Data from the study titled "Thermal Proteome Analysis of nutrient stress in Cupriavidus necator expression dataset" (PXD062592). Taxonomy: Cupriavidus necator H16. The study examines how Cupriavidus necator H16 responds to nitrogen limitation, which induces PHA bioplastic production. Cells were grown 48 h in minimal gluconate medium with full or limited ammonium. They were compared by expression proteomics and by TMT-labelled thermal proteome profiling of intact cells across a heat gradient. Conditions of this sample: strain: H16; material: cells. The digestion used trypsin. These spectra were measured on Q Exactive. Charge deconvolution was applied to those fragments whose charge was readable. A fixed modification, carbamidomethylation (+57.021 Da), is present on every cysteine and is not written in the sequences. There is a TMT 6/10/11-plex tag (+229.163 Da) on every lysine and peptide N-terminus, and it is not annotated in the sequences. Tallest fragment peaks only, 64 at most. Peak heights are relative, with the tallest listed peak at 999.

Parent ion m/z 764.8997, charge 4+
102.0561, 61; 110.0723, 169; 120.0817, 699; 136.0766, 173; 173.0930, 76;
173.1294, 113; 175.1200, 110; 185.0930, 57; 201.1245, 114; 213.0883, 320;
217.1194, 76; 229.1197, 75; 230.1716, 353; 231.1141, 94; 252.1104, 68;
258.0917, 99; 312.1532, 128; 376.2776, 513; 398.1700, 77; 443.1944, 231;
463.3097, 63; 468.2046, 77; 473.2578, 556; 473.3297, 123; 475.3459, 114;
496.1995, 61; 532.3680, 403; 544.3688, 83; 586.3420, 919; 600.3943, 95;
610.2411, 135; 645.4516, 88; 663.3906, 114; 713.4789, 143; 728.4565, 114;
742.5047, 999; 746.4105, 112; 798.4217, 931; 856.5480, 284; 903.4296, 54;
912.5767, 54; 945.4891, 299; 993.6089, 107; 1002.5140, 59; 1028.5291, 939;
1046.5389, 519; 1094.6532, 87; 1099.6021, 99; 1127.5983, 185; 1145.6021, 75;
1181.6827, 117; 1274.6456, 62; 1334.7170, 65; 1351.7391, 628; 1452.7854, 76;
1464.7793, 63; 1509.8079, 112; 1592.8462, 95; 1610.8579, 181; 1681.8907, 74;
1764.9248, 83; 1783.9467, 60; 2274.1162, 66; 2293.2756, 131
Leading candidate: AGDLPDFTVETATGTPCTHNPLGVK
Est. probability: 0.99
PTMs: only the fixed ones
Elemental formula: C128[13C]8H216N32[15N]2O43S
Theoretical neutral mass: 3055.5690 Da
Precursor error: +0.2 ppm
Explained intensity: 81%
Protein: Aerobic-type carbon monoxide dehydrogenase homolog, large subunit (coxL1, Q0KEI3)
Observed mass: 3055.570 Da
Order not fixed by the main ion series: A1-D3, P5-D6, P16-C17
Fragment annotation: 376.2776 y1, 475.3459 y2, 532.3680 y3, 645.4516 y4, 742.5047 y5, 856.5480 y6, 993.6089 y7, 1094.6532 y8, 1351.7391 y10, 1452.7854 y11, 1509.8079 y12, 1610.8579 y13, 1681.8907 y14, 473.2578 b3, 586.3420 b4, 798.4217 b6, 945.4891 b7, 1046.5389 b8, 1145.6021 b9, 1274.6456 b10, 1334.7170 y10-NH3, 1592.8462 y13-H2O, 1764.9248 y15-H2O, 1028.5291 b8-H2O, 1127.5983 b9-H2O, 173.0930 internal TA, 173.1294 internal TV-CO, 185.0930 internal PD-CO, 201.1245 internal TV, 213.0883 internal PD, 229.1197 internal DL, 252.1104 internal HN, 258.0917 internal PC, 496.1995 internal PCTH, 610.2411 internal PCTHN, 102.0561 E immonium, 110.0723 H immonium, 120.0817 F immonium, 230.1716 whole tag